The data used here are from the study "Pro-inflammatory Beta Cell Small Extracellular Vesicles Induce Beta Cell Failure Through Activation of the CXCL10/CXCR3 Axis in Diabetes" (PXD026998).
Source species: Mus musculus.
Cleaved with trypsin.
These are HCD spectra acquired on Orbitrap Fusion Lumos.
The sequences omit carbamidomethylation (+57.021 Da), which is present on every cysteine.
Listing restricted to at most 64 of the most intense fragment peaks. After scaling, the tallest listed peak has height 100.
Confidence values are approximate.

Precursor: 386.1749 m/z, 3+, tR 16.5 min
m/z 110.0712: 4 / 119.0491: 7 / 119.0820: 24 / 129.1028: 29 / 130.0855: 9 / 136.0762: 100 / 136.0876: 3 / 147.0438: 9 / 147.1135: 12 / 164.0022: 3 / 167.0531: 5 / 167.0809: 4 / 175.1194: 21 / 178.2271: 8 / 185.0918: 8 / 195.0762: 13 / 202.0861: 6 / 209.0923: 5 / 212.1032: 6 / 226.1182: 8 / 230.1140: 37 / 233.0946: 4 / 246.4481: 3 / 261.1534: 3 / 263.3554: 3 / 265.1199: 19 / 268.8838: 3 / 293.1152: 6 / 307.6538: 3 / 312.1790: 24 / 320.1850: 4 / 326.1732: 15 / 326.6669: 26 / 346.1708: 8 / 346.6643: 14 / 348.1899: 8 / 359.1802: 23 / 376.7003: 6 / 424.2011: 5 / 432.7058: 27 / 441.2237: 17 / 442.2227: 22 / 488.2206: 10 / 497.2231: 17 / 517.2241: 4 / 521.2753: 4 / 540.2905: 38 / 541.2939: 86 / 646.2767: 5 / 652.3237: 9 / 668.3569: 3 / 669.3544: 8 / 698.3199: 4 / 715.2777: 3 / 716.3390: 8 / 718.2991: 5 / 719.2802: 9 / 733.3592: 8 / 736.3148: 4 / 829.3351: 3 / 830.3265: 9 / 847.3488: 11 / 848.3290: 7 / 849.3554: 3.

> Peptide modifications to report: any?
No reportable modification.

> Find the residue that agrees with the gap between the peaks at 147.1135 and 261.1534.
For a gap of 114.0399, the match is asparagine (N), with residue mass 114.0429.

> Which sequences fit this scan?
YEMNRDSNK - 99%

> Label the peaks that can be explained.
immonium Y at 136.0762, y1-H2O at 129.1028, y7²⁺ at 432.7058, a2 at 265.1199, y8²⁺ at 497.2231, y1 at 147.1135, y8-H2O²⁺ at 488.2206, y1-NH3 at 130.0855, y6-NH3 at 716.3390, y3 at 348.1899, y6 at 733.3592, b2 at 293.1152, int. MNRD at 517.2241, y2 at 261.1534